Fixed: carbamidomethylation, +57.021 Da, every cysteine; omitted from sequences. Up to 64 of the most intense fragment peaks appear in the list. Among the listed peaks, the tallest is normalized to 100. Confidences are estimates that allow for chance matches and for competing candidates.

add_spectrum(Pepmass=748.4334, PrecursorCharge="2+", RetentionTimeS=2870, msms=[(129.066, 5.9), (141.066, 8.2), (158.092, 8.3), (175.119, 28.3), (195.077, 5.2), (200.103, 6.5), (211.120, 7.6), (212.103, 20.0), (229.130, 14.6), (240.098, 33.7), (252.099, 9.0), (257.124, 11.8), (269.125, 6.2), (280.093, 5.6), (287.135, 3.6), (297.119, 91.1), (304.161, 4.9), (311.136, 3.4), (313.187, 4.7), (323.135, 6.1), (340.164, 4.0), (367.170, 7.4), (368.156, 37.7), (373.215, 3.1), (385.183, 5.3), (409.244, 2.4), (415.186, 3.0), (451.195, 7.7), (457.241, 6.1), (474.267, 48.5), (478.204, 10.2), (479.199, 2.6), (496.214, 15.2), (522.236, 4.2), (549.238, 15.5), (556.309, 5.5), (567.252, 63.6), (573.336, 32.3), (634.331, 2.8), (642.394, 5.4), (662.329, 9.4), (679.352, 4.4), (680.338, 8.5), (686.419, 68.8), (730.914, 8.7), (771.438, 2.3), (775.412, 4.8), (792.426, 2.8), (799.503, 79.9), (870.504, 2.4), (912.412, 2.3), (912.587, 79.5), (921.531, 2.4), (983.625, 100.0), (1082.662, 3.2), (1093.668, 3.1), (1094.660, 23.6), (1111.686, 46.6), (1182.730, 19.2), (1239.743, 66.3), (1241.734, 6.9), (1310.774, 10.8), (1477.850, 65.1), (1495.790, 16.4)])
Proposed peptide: none found
Measured neutral mass: 1494.852 Da

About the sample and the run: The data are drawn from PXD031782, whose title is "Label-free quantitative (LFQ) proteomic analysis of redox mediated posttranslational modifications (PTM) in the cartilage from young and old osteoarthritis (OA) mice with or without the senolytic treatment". Organism(s): Mus musculus. Sample conditions: strain: C57BL/6; material: knee joint cartilage; health: osteoarthritis (anterior cruciate ligament transection). Digested with trypsin. Measurements were performed with Q Exactive HF as the instrument.